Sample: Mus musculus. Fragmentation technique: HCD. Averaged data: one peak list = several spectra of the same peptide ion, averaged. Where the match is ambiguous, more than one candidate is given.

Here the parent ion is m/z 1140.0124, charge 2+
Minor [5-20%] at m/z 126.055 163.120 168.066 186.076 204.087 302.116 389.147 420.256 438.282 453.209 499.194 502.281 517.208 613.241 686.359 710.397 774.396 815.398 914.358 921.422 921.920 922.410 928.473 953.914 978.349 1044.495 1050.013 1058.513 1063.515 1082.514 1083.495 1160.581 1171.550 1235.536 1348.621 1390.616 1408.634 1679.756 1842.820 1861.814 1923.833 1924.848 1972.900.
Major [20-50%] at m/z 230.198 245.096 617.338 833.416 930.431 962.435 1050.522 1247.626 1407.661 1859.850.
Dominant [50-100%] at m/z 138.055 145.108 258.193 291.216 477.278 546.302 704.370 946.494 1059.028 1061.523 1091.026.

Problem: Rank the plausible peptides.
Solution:
* (+144.10)-LPM(+15.99)GSQC(+57.02)SVDLESAS(+79.97)GEK(+144.10) | very strong

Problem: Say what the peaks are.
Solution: 291.22 y1+, 704.37 y6-H3PO4+, 145.11 intact tag, 946.49 y8-H3PO4+, 477.28 y3+, 258.19 b1+, 1091.03 precursor-H3PO4++, 1061.52 y9-H3PO4+, 546.30 y4-H3PO4+, 962.44 y17-H3PO4++, 230.20 a1+, 617.34 y5-H3PO4+, 833.42 y7-H3PO4+, 245.10 internal-PM(+15.99), 1247.63 y11-H3PO4+, 1407.66 y12-H3PO4+, 502.28 b3+, 1171.55 b10-CH4SO+, 1924.85 y17-H3PO4+ iso1, 438.28 b3-CH4SO+, 1235.54 b10+, 517.21 internal-PM(+15.99)GSQ, 1679.76 y15-H3PO4+, 1160.58 y10-H3PO4+, 1923.83 y17-H3PO4+, 420.26 y2+, 914.36 y7-NH3+, 302.12 internal-PM(+15.99)G, 389.15 internal-PM(+15.99)GS, 1348.62 b11+, 774.40 b6+, 710.40 b6-CH4SO+, 1044.50 y8+

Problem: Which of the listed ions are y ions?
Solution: y1, y2, y3 and y8.